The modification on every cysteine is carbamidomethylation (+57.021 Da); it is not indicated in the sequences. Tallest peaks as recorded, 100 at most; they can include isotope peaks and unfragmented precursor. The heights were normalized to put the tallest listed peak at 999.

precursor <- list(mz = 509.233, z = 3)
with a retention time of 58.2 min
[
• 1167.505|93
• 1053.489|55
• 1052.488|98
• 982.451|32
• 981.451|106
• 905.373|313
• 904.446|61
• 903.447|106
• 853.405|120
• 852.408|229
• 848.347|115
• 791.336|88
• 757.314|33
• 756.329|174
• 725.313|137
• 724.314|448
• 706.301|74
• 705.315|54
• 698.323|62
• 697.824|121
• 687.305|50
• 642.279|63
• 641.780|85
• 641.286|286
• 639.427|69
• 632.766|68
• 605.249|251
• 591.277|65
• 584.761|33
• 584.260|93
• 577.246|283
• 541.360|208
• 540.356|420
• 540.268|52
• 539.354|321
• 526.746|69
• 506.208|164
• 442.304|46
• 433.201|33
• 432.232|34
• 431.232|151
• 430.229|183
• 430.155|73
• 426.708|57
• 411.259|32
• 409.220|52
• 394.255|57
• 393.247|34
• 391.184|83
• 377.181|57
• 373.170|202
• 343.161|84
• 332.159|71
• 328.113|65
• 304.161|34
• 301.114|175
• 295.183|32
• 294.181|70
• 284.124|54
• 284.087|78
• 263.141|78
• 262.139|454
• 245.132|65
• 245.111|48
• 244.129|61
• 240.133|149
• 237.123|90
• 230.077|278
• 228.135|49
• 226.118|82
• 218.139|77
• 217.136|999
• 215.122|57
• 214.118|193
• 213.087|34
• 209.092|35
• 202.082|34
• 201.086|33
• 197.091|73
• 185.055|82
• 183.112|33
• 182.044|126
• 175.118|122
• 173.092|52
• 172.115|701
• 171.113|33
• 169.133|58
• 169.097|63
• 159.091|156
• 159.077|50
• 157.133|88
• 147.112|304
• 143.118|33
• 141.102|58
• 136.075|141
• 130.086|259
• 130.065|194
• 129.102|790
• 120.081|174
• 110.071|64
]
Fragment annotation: [(147.112, "y1 +K"), (262.139, "y2 +D"), (391.184, "y3 +E"), (506.208, "y4 +D"), (577.246, "y5 +A"), (724.314, "y6 +F"), (852.408, "y7 +K"), (426.708, "y7²⁺"), (981.451, "y8 +E"), (1052.488, "y9 +A"), (526.746, "y9²⁺"), (1167.505, "y10 +D"), (584.260, "y10²⁺"), (641.286, "y11²⁺ +N"), (697.824, "y12²⁺ +I"), (245.132, "b2 +MI"), (129.102, "y1-H2O"), (130.086, "y1-NH3"), (244.129, "y2-H2O"), (245.111, "y2-NH3"), (373.170, "y3-H2O"), (706.301, "y6-H2O"), (632.766, "y11-NH3²⁺"), (217.136, "a2"), (301.114, "internal-NDA"), (343.161, "internal-IND"), (430.155, "internal-NDAE"), (120.081, "imm(F)"), (218.139, "a2 iso1"), (263.141, "y2 iso1"), (584.761, "y10²⁺ iso1"), (698.323, "y12²⁺ iso1"), (725.313, "y6 iso1"), (853.405, "y7 iso1"), (982.451, "y8 iso1"), (1053.489, "y9 iso1")]
Plausible peptides:
* MINDAEKFADEDK - 0.99
Modifications: none; Molecular formula: C64H100N16O25S; Calculated mass: 1524.6766 Da; Explained intensity: 49%; Bond coverage: 12 of 12; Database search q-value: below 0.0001

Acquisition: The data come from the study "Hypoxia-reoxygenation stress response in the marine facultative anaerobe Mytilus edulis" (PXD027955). Sample origin: Mytilus edulis. Sample details: material: digestive gland mitochondria; extract: phosphoprotein enrichment; treatment: normoxic control. Enzyme used for proteolysis: trypsin. The peptides were measured on Q Exactive.